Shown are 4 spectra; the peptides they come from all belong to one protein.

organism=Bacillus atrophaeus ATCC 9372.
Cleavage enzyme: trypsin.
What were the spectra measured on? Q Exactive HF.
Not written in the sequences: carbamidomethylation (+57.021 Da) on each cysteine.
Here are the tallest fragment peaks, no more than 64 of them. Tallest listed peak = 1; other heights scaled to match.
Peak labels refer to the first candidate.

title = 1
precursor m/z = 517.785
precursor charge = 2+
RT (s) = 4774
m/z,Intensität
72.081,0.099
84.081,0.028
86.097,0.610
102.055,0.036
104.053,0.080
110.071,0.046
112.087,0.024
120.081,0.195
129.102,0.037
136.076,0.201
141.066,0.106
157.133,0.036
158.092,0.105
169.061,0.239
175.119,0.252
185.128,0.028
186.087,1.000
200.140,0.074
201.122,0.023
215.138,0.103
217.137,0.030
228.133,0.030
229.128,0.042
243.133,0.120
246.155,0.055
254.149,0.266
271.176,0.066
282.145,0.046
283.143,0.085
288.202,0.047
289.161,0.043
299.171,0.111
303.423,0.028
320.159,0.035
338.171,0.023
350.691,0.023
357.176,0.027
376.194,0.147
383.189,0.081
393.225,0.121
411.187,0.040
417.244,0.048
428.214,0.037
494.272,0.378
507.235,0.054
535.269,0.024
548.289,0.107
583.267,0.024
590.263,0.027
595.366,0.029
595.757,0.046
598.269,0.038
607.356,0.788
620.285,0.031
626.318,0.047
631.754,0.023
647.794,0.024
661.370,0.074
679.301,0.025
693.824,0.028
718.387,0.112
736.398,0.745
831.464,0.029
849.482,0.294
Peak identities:
175.12: y1
246.16: y2
393.23: y3
494.27: y4
607.36: y5
736.40: y6
849.48: y7
186.09: b2
299.17: b3
428.21: b4
229.13: y2-NH3
376.19: y3-NH3
718.39: y6-H2O
831.46: y7-H2O
169.06: b2-NH3
282.15: b3-NH3
411.19: b4-NH3
158.09: a2
271.18: a3
200.14: NI-CO internal
215.14: LT internal
228.13: NI internal
243.13: IE internal
320.16: TFA internal
357.18: NIE internal
86.10: Imm-L/I
102.06: Imm-E
112.09: Imm-R-NH3
120.08: Imm-F
Sequences that fit:
  ANIELTFAR | 0.99

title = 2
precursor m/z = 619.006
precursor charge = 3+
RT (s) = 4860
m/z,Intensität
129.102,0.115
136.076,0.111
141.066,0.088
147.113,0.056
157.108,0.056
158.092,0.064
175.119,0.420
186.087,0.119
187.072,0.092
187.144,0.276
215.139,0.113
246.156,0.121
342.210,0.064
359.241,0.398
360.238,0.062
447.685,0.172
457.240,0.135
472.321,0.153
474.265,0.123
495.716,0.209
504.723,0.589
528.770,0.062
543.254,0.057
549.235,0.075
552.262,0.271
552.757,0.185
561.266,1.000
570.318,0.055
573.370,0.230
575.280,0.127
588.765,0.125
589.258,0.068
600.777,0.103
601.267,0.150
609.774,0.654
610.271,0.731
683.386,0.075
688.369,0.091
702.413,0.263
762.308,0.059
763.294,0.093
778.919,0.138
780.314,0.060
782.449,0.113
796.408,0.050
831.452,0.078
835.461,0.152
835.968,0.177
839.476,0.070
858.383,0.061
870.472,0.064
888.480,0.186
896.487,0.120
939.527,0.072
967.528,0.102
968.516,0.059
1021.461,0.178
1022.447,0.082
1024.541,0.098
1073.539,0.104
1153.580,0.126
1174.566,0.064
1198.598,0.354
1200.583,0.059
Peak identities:
175.12: y1
246.16: y2
359.24: y3
472.32: y4
573.37: y5
702.41: y6
831.45: y7
888.48: y8
778.92: y15++
835.46: y16++
186.09: b2
683.39: b6
782.45: b7
839.48: b8
896.49: b9
967.53: b10
1024.54: b11
1153.58: b12
157.11: y1-H2O
342.21: y3-NH3
870.47: y8-H2O
528.77: y11-NH3++
158.09: a2
939.53: a10
835.97: y16++ 13C
Sequences that fit:
  ANIDRLVGGAGEETIIAR | 0.99

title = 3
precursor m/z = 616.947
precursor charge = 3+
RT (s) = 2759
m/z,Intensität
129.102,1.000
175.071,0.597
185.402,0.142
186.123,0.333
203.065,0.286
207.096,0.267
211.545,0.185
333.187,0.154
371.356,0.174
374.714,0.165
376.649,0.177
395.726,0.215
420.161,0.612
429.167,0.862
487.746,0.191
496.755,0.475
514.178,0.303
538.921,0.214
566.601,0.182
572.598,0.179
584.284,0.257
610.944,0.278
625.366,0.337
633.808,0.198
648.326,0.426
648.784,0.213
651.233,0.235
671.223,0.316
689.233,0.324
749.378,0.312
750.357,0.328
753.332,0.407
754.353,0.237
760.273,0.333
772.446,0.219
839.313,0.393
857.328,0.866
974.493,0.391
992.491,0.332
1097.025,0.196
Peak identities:
207.10: y2
689.23: y6
760.27: y7
857.33: y8
429.17: y8++
750.36: y14++
203.07: b2
648.33: b6
749.38: b7
992.49: b9
496.76: b9++
753.33: b14++
671.22: y6-H2O
839.31: y8-H2O
420.16: y8-H2O++
648.78: y12-H2O++
974.49: b9-H2O
487.75: b9-H2O++
175.07: a2
610.94: prec-H2O+++
186.12: GK internal
514.18: PADDD internal
651.23: PADDDH internal
Sequences that fit:
  DSFGKLTKDPADDDHTS | 0.99

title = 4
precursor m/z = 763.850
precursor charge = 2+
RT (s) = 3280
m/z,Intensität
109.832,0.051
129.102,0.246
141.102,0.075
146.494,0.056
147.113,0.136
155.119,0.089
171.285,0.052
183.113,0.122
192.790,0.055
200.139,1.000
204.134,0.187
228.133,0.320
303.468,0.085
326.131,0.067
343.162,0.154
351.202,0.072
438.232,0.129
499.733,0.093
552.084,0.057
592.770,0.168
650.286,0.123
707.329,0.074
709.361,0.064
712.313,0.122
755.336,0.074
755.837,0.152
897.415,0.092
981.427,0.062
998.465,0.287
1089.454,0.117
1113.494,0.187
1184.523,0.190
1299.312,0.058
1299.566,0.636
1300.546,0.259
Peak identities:
147.11: y1
204.13: y2
351.20: y3
438.23: y4
709.36: y6
897.42: y8
998.47: y9
499.73: y9++
1113.49: y10
1184.52: y11
592.77: y11++
1299.57: y12
650.29: y12++
228.13: b2
343.16: b3
1089.45: b10
129.10: y1-H2O
981.43: y9-NH3
326.13: b3-NH3
200.14: a2
755.34: prec-NH3++
Sequences that fit:
  NIDADTGMRDSFGK | 0.99

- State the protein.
  Flotillin-like protein FloA (floA, A0ABM5LZ58).

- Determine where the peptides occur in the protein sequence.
  ANIELTFAR (101-109), ANIDRLVGGAGEETIIAR (158-175), NIDADTGMRDSFGK (306-319), DSFGKLTKDPADDDHTS (315-331).

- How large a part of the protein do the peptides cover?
  16% (53 of 331 residues).